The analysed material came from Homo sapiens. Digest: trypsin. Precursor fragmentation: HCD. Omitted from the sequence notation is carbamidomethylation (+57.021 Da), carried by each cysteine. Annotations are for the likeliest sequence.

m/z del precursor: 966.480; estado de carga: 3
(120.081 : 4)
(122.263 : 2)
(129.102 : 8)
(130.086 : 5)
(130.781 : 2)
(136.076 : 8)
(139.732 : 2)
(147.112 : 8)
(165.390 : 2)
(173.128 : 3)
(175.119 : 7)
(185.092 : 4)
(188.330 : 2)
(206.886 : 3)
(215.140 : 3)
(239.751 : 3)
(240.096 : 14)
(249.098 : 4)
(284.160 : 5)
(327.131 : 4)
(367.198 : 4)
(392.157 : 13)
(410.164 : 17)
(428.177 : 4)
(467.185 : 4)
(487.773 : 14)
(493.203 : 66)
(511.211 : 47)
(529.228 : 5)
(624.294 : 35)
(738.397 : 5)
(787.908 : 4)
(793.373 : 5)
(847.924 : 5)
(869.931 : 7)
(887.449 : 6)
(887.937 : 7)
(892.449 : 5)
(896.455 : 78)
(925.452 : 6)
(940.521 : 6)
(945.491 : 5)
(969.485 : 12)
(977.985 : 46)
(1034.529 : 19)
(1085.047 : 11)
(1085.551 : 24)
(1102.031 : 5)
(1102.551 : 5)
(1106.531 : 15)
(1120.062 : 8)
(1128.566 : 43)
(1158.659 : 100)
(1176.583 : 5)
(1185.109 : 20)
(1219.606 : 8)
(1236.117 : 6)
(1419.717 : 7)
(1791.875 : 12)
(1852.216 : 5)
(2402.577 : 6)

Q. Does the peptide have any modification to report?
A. Yes. On the peptide: cyclisation to pyroglutamate on the N-terminus.

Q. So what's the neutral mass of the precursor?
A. With 1.00728 as the proton mass, (m/z − 1.00728) × 3 = 2896.418 Da.

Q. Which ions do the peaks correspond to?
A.
  147.112 y1+ +K
  1219.606 y10+
  1419.717 y12+ +SL
  847.924 y15++ +STS
  896.455 y16++ +P
  977.985 y17++ +Y
  1034.529 y18++ +L
  1085.047 y19++ +T
  1128.566 y20++ +S
  1185.109 y21++ +L
  240.096 b2+ +[Gln->pyro-Glu]-QQ
  327.131 b3+ +S
  428.177 b4+ +T
  529.228 b5+ +T
  1106.531 b10+
  1791.875 b17+
  129.102 y1-H2O+
  130.086 y1-NH3+
  887.449 y16-H2O++
  887.937 y16-NH3++
  969.485 y17-NH3++
  1120.062 y20-NH3++
  1176.583 y21-NH3++
  410.164 b4-H2O+
  511.211 b5-H2O+
  624.294 b6-H2O+
  925.452 b9-H2O+
  185.092 PS internal
  136.076 immonium Y
  1085.551 y19++ isotope

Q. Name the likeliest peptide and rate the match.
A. [Gln->pyro-Glu]-QQSTTLSTLYPSTSSLLTNHQHEGRK
How sure: near certain, 99%